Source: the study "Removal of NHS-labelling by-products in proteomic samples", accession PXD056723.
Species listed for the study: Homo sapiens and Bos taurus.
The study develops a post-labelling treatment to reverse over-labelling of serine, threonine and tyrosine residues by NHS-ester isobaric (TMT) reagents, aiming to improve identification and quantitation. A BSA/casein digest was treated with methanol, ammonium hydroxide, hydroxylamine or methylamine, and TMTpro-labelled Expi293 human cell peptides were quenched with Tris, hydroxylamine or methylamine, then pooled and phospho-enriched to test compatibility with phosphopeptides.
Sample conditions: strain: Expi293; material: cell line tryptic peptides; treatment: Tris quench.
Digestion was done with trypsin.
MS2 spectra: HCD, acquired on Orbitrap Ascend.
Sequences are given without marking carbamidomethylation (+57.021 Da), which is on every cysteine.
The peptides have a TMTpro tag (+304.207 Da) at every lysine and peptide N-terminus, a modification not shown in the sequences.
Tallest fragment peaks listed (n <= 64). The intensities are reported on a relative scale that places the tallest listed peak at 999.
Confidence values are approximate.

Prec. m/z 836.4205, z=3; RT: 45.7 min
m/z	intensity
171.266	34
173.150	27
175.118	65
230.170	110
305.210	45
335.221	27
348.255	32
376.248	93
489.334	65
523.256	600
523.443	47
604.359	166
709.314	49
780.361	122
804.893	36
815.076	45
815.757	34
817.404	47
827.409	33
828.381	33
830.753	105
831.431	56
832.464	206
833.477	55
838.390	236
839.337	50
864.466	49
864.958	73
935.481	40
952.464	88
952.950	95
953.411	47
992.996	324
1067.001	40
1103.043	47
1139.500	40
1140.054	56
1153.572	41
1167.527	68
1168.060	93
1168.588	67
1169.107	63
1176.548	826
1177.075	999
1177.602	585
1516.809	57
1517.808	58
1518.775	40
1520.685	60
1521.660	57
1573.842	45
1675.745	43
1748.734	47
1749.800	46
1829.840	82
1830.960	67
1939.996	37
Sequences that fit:
1) ALDLDSSCKEAADGYQR (secure)
Elemental formula: C93[13C]14H173N25[15N]4O37S
Calculated monoisotopic mass: 2506.2619 Da
Share of listed intensity explained: 35%
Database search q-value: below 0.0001
Protein: Stress-induced-phosphoprotein 1 (STIP1, P31948)
Peak assignments: y1 175.118 | intact tag 305.210 | a1 348.255 | b1 376.248 | b2 489.334 | y4 523.256 | b3 604.359 | y6 709.314 | y7 780.361 | precursor-17^3+ 830.753 | b5 832.464 | y12^2+ 838.390 | b10^2+ 864.466 | b12^2+ 935.481 | y14^2+ 952.464 | b13^2+ 992.996 | b15^2+ 1103.043